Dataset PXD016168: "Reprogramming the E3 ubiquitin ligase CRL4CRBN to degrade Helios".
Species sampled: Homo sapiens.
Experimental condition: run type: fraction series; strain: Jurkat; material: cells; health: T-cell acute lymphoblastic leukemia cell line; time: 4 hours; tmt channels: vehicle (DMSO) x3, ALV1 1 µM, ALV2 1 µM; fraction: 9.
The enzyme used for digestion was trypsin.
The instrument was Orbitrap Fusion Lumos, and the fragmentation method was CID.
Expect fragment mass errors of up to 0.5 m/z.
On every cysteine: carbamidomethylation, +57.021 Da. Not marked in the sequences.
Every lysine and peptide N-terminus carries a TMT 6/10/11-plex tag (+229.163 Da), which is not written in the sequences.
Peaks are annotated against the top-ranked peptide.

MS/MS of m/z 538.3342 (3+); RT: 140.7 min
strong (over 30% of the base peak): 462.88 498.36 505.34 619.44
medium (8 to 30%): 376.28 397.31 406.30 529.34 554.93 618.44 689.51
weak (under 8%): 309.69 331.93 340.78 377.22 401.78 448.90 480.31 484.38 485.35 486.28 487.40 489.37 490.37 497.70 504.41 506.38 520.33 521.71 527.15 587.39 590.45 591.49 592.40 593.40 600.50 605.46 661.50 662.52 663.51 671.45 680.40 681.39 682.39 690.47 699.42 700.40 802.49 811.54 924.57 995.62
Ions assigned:
376.28	y1+ +K
505.34	y2+ +E
618.44	y3+ +L
689.51	y4+ +A
811.54	b5+
406.30	b5++
462.88	b6++ +L
995.62	b7+ +A
498.36	b7++
554.93	b8++ +L
619.44	b9++ +E
487.40	y2-H2O+
397.31	b5-H2O++
489.37	b7-H2O++
377.22	y1+ 13C
506.38	y2+ 13C
690.47	y4+ 13C
What it could be: {"LHISMLALEK": "almost certain"}
PTMs: only the fixed ones
Chemical formula: C68[13C]8H131N15[15N]2O18S
Calculated monoisotopic mass: 1611.9788 Da
Matched intensity: 84%
Bond coverage: 5 of 9
Protein match: WD repeat-containing protein 47 (WDR47, O94967)
Residues: 27-36
Species: Homo sapiens
Precursor neutral mass: 1611.981 Da
Stretches of unproven order: L1-M5